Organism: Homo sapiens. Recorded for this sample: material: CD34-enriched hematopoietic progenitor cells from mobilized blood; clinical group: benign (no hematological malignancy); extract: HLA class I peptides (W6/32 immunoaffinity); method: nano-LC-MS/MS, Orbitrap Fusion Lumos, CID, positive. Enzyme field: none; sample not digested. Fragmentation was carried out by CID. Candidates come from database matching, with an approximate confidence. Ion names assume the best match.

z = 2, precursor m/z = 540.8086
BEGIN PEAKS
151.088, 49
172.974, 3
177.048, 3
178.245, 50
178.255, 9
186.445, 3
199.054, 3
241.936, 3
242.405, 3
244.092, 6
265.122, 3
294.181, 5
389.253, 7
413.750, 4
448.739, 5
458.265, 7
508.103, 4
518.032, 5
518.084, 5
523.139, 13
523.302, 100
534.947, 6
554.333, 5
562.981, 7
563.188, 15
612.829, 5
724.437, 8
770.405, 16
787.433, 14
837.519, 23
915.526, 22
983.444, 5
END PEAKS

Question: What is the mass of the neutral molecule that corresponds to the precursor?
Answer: That works out to 1079.603 Da: (m/z − 1.00728) × 2.

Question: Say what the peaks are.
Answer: 244.092 = b2 | 294.181 = y2 | 389.253 = y3-18 | 458.265 = b8^2 | 554.333 = y4 | 724.437 = y6 | 770.405 = b7-17 | 787.433 = b7 | 837.519 = y7 | 915.526 = b8

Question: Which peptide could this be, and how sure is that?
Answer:
- NELGLFLKF | 0.99

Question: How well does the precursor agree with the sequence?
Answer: The theoretical value, m/z 540.8080, yields a relative error of +1.0 ppm.

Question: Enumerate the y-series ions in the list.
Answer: y2, y4, y6 and y7.